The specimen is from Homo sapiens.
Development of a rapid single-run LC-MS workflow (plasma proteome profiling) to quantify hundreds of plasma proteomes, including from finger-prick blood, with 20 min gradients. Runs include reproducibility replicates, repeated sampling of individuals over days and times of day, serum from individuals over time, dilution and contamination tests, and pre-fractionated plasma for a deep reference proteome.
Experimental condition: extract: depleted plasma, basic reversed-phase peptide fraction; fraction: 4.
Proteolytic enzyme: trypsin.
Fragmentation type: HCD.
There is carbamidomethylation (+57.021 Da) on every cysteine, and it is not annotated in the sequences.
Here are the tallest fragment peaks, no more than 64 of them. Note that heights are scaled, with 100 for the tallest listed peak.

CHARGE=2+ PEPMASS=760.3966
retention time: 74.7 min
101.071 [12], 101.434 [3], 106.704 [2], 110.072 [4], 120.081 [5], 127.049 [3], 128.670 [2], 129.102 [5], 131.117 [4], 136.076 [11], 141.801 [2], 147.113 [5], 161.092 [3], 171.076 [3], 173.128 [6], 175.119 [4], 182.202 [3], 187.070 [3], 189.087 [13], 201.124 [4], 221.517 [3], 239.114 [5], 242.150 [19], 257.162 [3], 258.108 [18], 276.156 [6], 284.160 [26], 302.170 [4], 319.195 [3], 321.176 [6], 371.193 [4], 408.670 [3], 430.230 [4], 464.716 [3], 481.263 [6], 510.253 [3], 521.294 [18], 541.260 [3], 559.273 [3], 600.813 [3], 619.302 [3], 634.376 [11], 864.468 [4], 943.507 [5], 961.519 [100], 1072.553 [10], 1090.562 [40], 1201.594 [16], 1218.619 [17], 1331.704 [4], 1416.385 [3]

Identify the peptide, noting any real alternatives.
TSIQEPTEISLSSK (0.99)

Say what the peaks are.
- 961.519: y9
- 1090.562: y10
- 284.160: b3-H2O
- 242.150: internal IQ
- 521.294: y5
- 258.108: internal QE
- 1218.619: y11
- 1201.594: y11-NH3
- 189.087: b2
- 101.071: imm. Q
- 634.376: y6
- 1072.553: y10-H2O
- 321.176: y3
- 173.128: internal SI-CO
- 481.263: y9²⁺
- 943.507: y9-H2O
- 147.113: y1
- 129.102: y1-H2O
- 430.230: b4
- 201.124: internal SI
- 864.468: y8
- 302.170: b3
- 371.193: internal IQE
- 1331.704: y12
- 600.813: y11-H2O²⁺
- 161.092: a2
- 559.273: b5
- 541.260: b5-H2O
- 171.076: b2-H2O

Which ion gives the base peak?
m/z 961.519 = y9; the last 9 residues (PTEISLSSK), charge 1+.

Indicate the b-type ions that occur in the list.
b2, b3, b4 and b5.